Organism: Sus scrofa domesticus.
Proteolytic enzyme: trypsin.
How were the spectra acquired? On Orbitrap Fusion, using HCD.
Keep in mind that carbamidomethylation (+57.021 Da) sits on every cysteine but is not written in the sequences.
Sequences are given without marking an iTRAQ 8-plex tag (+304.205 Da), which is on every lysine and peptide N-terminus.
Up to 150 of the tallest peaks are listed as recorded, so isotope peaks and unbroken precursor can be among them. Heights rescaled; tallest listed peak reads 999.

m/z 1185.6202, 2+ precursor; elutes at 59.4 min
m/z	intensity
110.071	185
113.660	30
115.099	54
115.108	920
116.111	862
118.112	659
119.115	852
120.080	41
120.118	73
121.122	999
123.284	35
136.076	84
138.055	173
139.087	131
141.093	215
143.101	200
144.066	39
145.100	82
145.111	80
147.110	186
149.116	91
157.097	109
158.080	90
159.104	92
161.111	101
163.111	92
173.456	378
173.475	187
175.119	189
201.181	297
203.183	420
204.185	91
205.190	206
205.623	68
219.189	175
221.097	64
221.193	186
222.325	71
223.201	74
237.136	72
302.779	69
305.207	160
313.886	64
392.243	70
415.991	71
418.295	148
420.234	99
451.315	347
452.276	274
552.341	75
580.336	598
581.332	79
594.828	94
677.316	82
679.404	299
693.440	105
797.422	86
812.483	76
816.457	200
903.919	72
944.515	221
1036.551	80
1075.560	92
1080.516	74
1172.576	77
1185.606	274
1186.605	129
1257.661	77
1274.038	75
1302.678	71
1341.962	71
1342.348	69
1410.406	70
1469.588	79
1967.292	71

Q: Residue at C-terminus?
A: K, lysine.

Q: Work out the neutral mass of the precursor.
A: Evaluating 2 × (m/z − 1.00728) gives 2369.226 Da.

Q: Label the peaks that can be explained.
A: y1 +K 451.315 | y3 +EL 693.440 | b1 +F 452.276 | b2 +Q 580.336 | b3 +V 679.404 | b4 +H 816.457 | b5 +Q 944.515 | b6 +M 1075.560 | b7^2 +L 594.828 | b8 +N 1302.678 | b12^2 903.919 | a2 552.341 | imm H 110.071 | reporter ion 115.108 | reporter ion 116.111 | reporter ion 118.112 | reporter ion 119.115 | reporter ion 120.118 | reporter ion 121.122

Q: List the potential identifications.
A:
1. FQVHQMLNEMDELK (confidence 0.99)